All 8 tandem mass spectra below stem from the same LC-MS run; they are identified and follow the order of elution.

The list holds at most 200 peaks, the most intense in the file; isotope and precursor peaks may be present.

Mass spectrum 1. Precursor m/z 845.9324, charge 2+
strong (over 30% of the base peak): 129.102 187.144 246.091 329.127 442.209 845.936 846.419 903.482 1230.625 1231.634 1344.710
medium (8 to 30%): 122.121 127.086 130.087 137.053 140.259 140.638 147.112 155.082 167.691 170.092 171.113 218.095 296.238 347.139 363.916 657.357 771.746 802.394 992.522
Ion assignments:
  129.102 y1-H2O
  130.087 y1-NH3
  147.112 y1
  218.095 a2
  246.091 b2
  329.127 b3-H2O
  347.139 b3
  442.209 b4-H2O
  903.482 y8
  1230.625 y11
  1231.634 y11 13C
Candidates:
  NMTIAQQADEVDKVK with an M+1 precursor (0.90)
Backbone bonds with an ion: 5 of 14
Order not fixed by the main ion series: N1-M2, A5-Q7, A8-V14

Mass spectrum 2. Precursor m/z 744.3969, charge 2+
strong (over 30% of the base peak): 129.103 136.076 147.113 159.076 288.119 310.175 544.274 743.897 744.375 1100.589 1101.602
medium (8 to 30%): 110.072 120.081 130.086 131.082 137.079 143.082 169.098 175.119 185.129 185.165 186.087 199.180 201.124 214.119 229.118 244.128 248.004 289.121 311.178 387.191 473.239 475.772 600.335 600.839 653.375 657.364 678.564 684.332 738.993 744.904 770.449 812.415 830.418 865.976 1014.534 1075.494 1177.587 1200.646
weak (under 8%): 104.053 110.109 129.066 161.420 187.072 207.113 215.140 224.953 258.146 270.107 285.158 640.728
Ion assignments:
  129.103 y1-H2O
  130.086 y1-NH3
  131.082 a2
  136.076 imm(Y)
  137.079 imm(Y) 13C
  147.113 y1
  159.076 b2
  185.129 internal-IA
  187.072 internal-GE
  201.124 internal-EV-CO
  229.118 internal-EV
  244.128 internal-DK
  270.107 b3-H2O
  288.119 b3
  289.121 b3 13C
  310.175 y2
  387.191 b4
  473.239 y3
  544.274 y4
  600.335 y10²⁺
  600.839 y10²⁺ 13C
  657.364 y5
  770.449 y6
  812.415 b8-H2O
  830.418 b8
  1014.534 b10
  1100.589 y9
  1177.587 b11
Candidates:
  TGEVSDKLIAYYK with an M+1 precursor (0.99)
Backbone bonds with an ion: 9 of 12
Order not fixed by the main ion series: T1-G2, S5-K7

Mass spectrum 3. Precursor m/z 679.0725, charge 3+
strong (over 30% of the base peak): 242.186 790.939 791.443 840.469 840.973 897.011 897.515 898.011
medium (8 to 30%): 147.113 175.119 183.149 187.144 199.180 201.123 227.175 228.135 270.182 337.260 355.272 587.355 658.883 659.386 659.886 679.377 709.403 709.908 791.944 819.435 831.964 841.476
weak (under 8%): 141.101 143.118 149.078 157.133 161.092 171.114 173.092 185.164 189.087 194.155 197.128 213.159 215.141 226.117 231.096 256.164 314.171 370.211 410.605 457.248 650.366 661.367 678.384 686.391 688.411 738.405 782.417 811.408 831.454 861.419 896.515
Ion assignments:
  175.119 y1
  185.164 internal-IV-CO
  197.128 internal-PV
  213.159 internal-IV
  228.135 internal-NL
  242.186 b2
  337.260 b3-H2O
  355.272 b3
  650.366 y12-NH3²⁺
  658.883 y12²⁺
  659.386 y12²⁺ 13C
  659.886 y12²⁺ 13C2
  709.403 y13²⁺
  709.908 y13²⁺ 13C
  782.417 y14-NH3²⁺
  790.939 y14²⁺
  791.443 y14²⁺ 13C
  791.944 y14²⁺ 13C2
  831.964 y15-NH3²⁺
  840.469 y15²⁺
  840.973 y15²⁺ 13C
  841.476 y15²⁺ 13C2
  897.011 y16²⁺
  897.515 y16²⁺ 13C
  898.011 y16²⁺ 13C2
Candidates:
  LKIVYTPLHGTGNLPVRR with an M+1 precursor (0.90)
Backbone bonds with an ion: 6 of 17
Order not fixed by the main ion series: L1-K2, P7-R17

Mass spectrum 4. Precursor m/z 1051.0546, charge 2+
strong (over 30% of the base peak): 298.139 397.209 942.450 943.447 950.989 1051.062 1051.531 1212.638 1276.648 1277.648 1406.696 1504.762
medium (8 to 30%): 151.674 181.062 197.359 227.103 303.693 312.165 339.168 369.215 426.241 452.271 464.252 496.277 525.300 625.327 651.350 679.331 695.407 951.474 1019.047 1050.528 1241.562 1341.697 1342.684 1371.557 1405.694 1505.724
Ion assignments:
  298.139 internal-PEA
  397.209 internal-PEAV
  426.241 b4
  464.252 y4
  496.277 internal-PEAVV
  695.407 b7
  950.989 y18²⁺
  1276.648 y12
  1277.648 y12 13C
  1341.697 y13-CH4SO
  1405.694 y13
  1406.696 y13 13C
  1504.762 y14
Candidates:
  AKPEAVVEPLTTEEAAAVM[Oxidation]K with an M+1 precursor (0.90)
Backbone bonds with an ion: 6 of 19
Order not fixed by the main ion series: A1-K2, P3-E4, A5-V6, P9-A16, A17-K20

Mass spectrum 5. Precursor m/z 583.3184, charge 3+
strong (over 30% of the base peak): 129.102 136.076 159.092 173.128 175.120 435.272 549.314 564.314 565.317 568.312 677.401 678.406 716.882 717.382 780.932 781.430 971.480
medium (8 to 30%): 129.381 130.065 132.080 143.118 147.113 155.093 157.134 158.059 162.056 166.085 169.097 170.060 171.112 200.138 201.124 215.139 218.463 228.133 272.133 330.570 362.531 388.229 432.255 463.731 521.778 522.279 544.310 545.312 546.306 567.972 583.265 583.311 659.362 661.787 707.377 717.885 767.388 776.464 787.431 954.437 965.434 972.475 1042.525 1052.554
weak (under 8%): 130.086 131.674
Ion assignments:
  159.092 imm(W)
  175.120 y1
  435.272 y3
  546.306 y4-H2O
  564.314 y4
  565.317 y4 13C
  659.362 y11²⁺
  677.401 y5
  678.406 y5 13C
  716.882 y12²⁺
  717.382 y12²⁺ 13C
  717.885 y12²⁺ 13C2
  776.464 y6
  780.932 y13²⁺
  781.430 y13²⁺ 13C
  954.437 b8-NH3
  971.480 b8
  972.475 b8 13C
Candidates:
  WKDRVDGNVIEFLR with an M+1 precursor (0.99)
Backbone bonds with an ion: 8 of 13
Order not fixed by the main ion series: R4-N8, F12-L13

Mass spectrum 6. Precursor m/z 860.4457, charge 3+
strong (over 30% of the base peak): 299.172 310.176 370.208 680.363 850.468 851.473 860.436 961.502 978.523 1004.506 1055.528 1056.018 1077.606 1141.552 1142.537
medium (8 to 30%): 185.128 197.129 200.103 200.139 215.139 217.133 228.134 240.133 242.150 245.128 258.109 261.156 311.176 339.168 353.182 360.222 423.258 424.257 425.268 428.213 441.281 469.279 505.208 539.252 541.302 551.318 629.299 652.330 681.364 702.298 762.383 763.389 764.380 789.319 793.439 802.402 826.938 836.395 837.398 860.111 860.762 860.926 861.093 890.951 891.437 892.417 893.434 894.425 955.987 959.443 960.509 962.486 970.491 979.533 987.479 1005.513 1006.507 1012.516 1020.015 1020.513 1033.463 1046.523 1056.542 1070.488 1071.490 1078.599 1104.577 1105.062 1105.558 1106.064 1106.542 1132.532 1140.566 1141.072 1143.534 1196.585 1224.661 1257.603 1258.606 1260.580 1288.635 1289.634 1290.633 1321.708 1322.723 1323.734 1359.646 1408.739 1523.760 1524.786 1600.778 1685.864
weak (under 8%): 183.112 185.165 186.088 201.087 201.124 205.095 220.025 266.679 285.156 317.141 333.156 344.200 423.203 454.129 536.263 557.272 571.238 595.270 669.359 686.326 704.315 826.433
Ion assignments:
  186.088 internal-QG
  200.103 internal-QA
  200.139 internal-VQ-CO
  201.087 internal-AE
  217.133 internal-PF-CO
  228.134 internal-VQ
  242.150 internal-LQ
  245.128 internal-PF
  258.109 internal-EQ
  285.156 internal-VQG
  299.172 b3
  310.176 y2
  353.182 b4-NH3
  370.208 b4
  423.258 y3
  428.213 internal-KDSP
  441.281 a5
  469.279 b5
  551.318 y4
  629.299 b12²⁺
  652.330 b7-NH3
  669.359 b7
  680.363 y5
  681.364 y5 13C
  762.383 y13²⁺
  793.439 y6
  826.433 y14²⁺
  826.938 y14²⁺ 13C
  850.468 y7
  851.473 y7 13C
  890.951 y15²⁺
  893.434 b17²⁺
  960.509 y8-H2O
  961.502 y8-NH3
  978.523 y8
  979.533 y8 13C
  1020.015 y17²⁺
  1020.513 y17²⁺ 13C
  1046.523 y18-H2O²⁺
  1055.528 b10
  1077.606 y9
  1105.062 y19²⁺
  1105.558 y19²⁺ 13C
  1106.064 y19²⁺ 13C2
  1140.566 y20²⁺
  1141.072 y20²⁺ 13C
  1224.661 y10
  1257.603 b12
  1258.606 b12 13C
  1321.708 y11
  1408.739 y12
  1523.760 y13
  1600.778 b15
Candidates:
  GLQAVAEEEKDSPFVQGIEQIYK with an M+1 precursor (0.99)
Backbone bonds with an ion: 19 of 22
Order not fixed by the main ion series: G1-Q3, Y22-K23

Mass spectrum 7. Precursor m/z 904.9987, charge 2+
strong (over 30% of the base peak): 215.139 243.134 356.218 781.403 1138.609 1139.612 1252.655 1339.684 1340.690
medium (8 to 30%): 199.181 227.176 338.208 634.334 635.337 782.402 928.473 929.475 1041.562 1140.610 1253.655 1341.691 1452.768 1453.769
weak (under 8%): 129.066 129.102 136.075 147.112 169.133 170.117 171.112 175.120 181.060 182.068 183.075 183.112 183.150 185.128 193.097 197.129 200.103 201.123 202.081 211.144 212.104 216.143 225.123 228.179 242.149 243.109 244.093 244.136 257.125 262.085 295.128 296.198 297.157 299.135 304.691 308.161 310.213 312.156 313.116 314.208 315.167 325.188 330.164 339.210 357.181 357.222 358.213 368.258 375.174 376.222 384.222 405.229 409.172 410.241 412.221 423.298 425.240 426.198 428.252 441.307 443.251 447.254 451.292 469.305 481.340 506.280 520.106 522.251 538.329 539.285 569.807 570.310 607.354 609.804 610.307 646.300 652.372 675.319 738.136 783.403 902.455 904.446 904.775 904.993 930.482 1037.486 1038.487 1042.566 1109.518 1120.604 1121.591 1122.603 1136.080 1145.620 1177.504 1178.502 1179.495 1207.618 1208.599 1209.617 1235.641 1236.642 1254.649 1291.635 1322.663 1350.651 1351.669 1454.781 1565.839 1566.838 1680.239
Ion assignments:
  129.066 internal-GA
  175.120 y1
  183.112 internal-LS-H2O
  183.150 internal-PL-CO
  199.181 internal-IL-CO
  201.123 internal-LS
  202.081 internal-SN
  211.144 internal-PL
  212.104 internal-NP
  215.139 a2
  216.143 a2 13C
  225.123 b2-H2O
  227.176 internal-IL
  228.179 internal-IL 13C
  243.134 b2
  244.136 b2 13C
  296.198 internal-LLS-H2O
  297.157 internal-LSN-H2O
  299.135 internal-SNP
  314.208 internal-LLS
  315.167 internal-LSN
  325.188 internal-NPL
  338.208 b3-H2O
  339.210 b3-H2O 13C
  356.218 b3
  357.222 b3 13C
  358.213 internal-PLF
  405.229 y3
  412.221 internal-LSNP
  428.252 internal-LLSN
  441.307 a4
  451.292 b4-H2O
  469.305 b4
  506.280 y4
  538.329 b5-H2O
  569.807 y10²⁺
  570.310 y10²⁺ 13C
  634.334 y6
  635.337 y6 13C
  652.372 b6-H2O
  781.403 y7
  782.402 y7 13C
  783.403 y7 13C2
  928.473 y8
  929.475 y8 13C
  930.482 y8 13C2
  1041.562 y9
  1042.566 y9 13C
  1120.604 y10-H2O
  1121.591 y10-NH3
  1122.603 y10-NH3 13C
  1138.609 y10
  1139.612 y10 13C
  1140.610 y10 13C2
  1252.655 y11
  1253.655 y11 13C
  1254.649 y11 13C2
  1322.663 y12-NH3
  1339.684 y12
  1340.690 y12 13C
  1341.691 y12 13C2
  1452.768 y13
  1453.769 y13 13C
  1454.781 y13 13C2
  1565.839 y14
  1566.838 y14 13C
Candidates:
  EILLSNPLFFGATMVR with an M+1 precursor (0.99)
Backbone bonds with an ion: 12 of 15
Order not fixed by the main ion series: E1-I2, G11-A12, M14-V15

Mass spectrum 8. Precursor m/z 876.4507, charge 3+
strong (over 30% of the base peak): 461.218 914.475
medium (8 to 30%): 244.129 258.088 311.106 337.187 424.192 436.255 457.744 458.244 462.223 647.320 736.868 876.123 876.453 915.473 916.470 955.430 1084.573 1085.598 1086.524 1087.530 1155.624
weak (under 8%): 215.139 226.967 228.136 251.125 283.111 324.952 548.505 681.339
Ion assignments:
  215.139 internal-TI
  228.136 internal-NL
  283.111 a2
  311.106 b2
  424.192 b3
  457.744 y9²⁺
  458.244 y9²⁺ 13C
  461.218 y4
  462.223 y4 13C
  647.320 y6
  914.475 y9
  915.473 y9 13C
  916.470 y9 13C2
  955.430 b8-H2O
  1084.573 y11
  1086.524 b9
  1087.530 b9 13C
  1155.624 y12
Candidates:
  M[Oxidation]YLGDIYTISANLAGLPGISVPC[Carbamidomethyl]GK with an M+1 precursor (0.90)
Backbone bonds with an ion: 8 of 24
Order not fixed by the main ion series: M1-Y2, G4-I9, S10-L13, G15-L16, P17-I19, S20-V21, P22-K25

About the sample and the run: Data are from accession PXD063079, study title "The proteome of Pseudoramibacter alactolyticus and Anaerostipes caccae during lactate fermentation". The study covers Anaerostipes caccae and Pseudoramibacter alactolyticus. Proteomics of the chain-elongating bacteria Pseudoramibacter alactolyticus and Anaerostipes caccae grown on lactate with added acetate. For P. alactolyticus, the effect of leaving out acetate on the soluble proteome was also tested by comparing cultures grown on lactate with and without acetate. Recorded for this sample: material: cells; time: mid-exponential phase. Enzymatic digestion was performed using trypsin. Data were collected with HCD fragmentation on Q Exactive.